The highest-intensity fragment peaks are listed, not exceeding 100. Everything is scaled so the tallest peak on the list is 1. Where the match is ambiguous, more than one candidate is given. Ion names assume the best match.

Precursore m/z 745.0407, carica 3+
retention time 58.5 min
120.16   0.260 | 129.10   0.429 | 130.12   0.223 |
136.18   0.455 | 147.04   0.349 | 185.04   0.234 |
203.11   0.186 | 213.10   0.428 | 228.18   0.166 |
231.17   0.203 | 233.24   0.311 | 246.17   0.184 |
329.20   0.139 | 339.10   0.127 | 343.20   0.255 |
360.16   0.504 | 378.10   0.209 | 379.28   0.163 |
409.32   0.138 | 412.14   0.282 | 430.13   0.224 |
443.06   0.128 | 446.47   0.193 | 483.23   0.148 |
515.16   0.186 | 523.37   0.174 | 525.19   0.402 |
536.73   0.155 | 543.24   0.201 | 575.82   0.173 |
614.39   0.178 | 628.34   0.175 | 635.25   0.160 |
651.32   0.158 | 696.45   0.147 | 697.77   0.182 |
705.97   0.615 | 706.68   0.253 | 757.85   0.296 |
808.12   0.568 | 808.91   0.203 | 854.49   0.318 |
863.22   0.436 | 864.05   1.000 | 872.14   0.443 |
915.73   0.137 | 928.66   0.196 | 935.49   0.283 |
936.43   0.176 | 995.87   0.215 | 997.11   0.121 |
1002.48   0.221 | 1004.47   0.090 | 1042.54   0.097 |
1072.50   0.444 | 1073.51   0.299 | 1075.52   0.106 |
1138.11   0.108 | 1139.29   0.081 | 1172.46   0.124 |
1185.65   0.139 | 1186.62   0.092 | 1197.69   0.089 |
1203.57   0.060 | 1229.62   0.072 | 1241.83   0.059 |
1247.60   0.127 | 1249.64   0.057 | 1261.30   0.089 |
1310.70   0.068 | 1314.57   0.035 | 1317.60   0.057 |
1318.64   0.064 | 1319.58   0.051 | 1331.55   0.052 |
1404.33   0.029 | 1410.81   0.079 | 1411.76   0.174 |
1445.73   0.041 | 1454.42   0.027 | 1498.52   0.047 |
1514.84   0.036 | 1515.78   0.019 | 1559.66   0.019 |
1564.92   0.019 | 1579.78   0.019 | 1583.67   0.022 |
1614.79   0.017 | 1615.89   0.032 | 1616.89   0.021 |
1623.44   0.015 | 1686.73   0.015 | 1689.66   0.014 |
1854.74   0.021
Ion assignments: 120.16 imm F; 129.10 y1-18; 136.18 imm Y; 147.04 y1; 203.11 a2; 213.10 b2-18; 228.18 y2-18; 231.17 b2; 246.17 y2; 360.16 b3-18; 378.10 b3; 409.32 y3; 412.14 b7^2; 523.37 y4; 525.19 b9^2; 536.73 y9^2; 651.32 y5; 705.97 y12^2; 757.85 y13^2; 808.12 y14^2; 872.14 y15^2; 928.66 y16^2; 935.49 y8; 936.43 y8 13C; 1002.48 y17^2; 1072.50 y9; 1073.51 y9 13C; 1185.65 y10; 1186.62 y10 13C; 1410.81 y12; 1614.79 y14
Likeliest peptide: ETFIQTCPQLHANVQNYVK - 99%
Chemical formula: C99H153N27O30S
Error: +0.2 ppm
Intensity explained: 51%
Order taken from the database: E1-T2, P8-Q9, A12-V14

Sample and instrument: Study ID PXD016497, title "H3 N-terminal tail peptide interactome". The sample is from Xenopus laevis. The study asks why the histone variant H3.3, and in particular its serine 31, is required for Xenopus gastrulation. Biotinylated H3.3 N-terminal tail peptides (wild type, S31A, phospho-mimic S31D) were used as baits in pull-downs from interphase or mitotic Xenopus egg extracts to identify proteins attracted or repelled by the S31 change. Conditions of this sample: material: egg extract; extract: biotinylated H3.3 N-terminal tail peptide pull-down, streptavidin beads. Proteolysis: trypsin. Setup: Orbitrap Fusion, HCD. Fragments were measured at unit resolution, so match them within 0.5 m/z.